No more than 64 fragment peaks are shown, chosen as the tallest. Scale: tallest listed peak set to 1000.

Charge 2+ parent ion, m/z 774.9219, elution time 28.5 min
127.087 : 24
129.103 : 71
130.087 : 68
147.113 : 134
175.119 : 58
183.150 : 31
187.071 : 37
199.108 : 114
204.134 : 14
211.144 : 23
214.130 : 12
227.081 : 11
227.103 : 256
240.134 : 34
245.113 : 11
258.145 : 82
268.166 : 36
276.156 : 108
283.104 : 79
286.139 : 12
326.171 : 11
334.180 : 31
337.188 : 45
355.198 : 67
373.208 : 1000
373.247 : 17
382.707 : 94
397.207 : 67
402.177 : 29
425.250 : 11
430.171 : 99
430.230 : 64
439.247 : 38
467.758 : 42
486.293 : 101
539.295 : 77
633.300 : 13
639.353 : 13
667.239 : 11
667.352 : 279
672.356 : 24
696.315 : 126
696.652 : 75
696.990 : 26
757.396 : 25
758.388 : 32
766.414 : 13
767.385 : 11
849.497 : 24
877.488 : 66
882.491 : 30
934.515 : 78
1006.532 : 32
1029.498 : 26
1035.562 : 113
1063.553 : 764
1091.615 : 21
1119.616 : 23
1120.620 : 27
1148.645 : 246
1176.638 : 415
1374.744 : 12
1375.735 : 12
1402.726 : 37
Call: [+57.0215]-RPVEQPLGEIPEK (0.65); else RPVE[+57.0215]QPLGEIPEK (0.05)
Measured neutral mass: 1547.829 Da
What each peak is for the leading candidate: 373.21: y3, 1063.55: b9, 1176.64: b10, 667.35: b5, 227.10: internal PE, 1148.65: a10, 147.11: y1, 199.11: internal PE-CO, 1035.56: a9, 276.16: y2, 486.29: y4, 382.71: b6²⁺, 258.15: y2-H2O, 934.52: b8, 539.30: b4, 129.10: y1-H2O, 130.09: y1-NH3, 355.20: y3-H2O, 397.21: internal PLGE, 877.49: b7, 467.76: b8²⁺, 439.25: b7²⁺, 187.07: internal GE, 1402.73: b12, 268.17: internal PLG, 183.15: internal PL-CO, 882.49: y8, 849.50: a7, 672.36: y6, 211.14: internal PL, 639.35: a5, 766.41: prec-NH3²⁺, 1374.74: a12, 214.13: b1, 326.17: internal PVE

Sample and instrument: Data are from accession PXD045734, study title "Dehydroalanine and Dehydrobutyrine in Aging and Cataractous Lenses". This one is from Homo sapiens. The sample: material: lens fiber cells; extract: urea-insoluble fraction. Digestion: trypsin. Spectra were acquired by HCD fragmentation; the instrument was Q Exactive.